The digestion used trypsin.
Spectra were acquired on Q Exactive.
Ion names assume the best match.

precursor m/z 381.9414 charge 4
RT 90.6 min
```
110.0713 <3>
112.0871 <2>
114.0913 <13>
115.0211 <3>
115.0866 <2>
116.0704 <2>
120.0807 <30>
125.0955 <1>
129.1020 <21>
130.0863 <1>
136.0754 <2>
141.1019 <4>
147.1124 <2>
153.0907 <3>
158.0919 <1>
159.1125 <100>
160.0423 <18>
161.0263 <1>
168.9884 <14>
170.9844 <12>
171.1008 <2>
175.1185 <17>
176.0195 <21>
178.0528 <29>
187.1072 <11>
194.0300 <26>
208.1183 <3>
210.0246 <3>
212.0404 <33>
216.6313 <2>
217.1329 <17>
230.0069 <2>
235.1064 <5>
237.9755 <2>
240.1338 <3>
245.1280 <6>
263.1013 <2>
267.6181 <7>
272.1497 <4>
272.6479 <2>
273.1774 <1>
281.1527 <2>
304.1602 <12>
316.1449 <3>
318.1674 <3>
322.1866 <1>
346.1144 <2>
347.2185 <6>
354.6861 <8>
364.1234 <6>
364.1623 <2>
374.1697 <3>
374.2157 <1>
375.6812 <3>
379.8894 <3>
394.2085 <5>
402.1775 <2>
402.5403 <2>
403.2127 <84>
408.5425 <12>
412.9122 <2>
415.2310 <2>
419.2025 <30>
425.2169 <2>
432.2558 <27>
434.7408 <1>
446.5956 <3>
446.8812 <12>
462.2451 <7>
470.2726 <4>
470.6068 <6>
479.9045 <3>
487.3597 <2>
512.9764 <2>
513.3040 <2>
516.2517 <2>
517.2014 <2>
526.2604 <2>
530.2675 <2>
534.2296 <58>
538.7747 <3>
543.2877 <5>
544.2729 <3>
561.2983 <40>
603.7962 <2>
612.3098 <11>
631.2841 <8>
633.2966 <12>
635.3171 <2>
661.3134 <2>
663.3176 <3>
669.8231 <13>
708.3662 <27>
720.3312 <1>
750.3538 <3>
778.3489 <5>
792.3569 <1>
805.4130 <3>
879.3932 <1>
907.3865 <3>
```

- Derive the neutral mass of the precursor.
  Multiplying (m/z − 1.00728) by 4 gives a neutral mass of 1523.736 Da.

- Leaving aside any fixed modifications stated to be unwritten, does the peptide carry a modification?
  Nope.

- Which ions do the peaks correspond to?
  175.1185 is y(1) +R; 304.1602 is y(2) +E; 432.2558 is y(3) +K; 216.6313 is y(3)^2; 561.2983 is y(4) +E; 281.1527 is y(4)^2; 708.3662 is y(5) +F; 354.6861 is y(5)^2; 805.4130 is y(6) +P; 403.2127 is y(6)^2; 538.7747 is y(8)^2 +RD; 612.3098 is y(9)^2 +F; 408.5425 is y(9)^3; 669.8231 is y(10)^2 +D; 446.8812 is y(10)^3; 479.9045 is y(11)^3 +V; 187.1072 is b(2) +SV; 720.3312 is b(6); 158.0919 is y(1)-NH3; 415.2310 is y(3)-NH3; 208.1183 is y(3)-NH3^2; 543.2877 is y(4)-H2O; 544.2729 is y(4)-NH3; 272.1497 is y(4)-H2O^2; 394.2085 is y(6)-H2O^2; 530.2675 is y(8)-NH3^2; 603.7962 is y(9)-NH3^2; 661.3134 is y(10)-NH3^2; 159.1125 is a(2); 217.1329 is int PF-CO; 235.1064 is int DF-CO; 245.1280 is int PF; 263.1013 is int DF; 374.1697 is int PFE; 419.2025 is int DFR; 516.2517 is int FRDP; 534.2296 is int DFRD; 112.0871 is Imm-R-NH3; 120.0807 is Imm-F

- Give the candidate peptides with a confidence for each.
  SVDFRDPFEKER, 99%

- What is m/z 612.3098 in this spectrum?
  Peak at m/z 612.3098, assigned y(9)^2: the last 9 residues (FRDPFEKER), charge 2+.

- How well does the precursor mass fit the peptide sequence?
  Since the calculated m/z is 381.9415, the error works out to -0.2 ppm.

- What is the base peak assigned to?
  That's a(2) at m/z 159.1125, in other words the first 2 residues (SV), charge 1+, minus CO.